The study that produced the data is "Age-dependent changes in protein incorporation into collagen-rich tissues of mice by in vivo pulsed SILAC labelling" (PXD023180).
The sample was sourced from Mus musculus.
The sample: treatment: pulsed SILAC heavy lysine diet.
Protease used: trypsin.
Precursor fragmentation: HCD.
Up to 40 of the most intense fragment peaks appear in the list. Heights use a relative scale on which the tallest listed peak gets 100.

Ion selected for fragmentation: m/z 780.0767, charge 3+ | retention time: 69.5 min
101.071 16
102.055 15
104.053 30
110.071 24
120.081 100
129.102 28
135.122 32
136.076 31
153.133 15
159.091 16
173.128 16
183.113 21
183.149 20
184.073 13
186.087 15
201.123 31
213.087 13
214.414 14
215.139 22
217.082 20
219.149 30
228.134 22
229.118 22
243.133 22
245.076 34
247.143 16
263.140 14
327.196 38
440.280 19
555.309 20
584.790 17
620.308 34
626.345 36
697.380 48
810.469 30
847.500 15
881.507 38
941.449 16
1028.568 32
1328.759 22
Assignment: VFQDK[+6.0201]DAMLNAAFALAADISSK[+6.0201]
Assignment confidence: 0.99
Alternatives: none found
PTMs: a heavy SILAC label on K5 and a heavy SILAC label on K22
Error: +0.2 ppm
Share of listed intensity explained: 68%
From protein: Delta(3,5)-Delta(2,4)-dienoyl-CoA isomerase, mitochondrial (Ech1, O35459)
Location: 245-266
Protein's organism: Mus musculus
Neutral mass: 2337.208 Da
Peak annotations: 101.071: imm(Q); 104.053: imm(M); 120.081: imm(F); 135.122: y1-H2O; 153.133: y1; 173.128: internal IS-CO; 183.113: internal IS-H2O; 186.087: internal NA; 201.123: internal IS; 219.149: a2; 228.134: internal LN; 229.118: internal DI; 247.143: b2; 327.196: y3; 440.280: y4; 555.309: y5; 584.790: b10^2; 620.308: b11^2; 626.345: y6; 697.380: y7; 810.469: y8; 881.507: y9; 941.449: b8; 1028.568: y10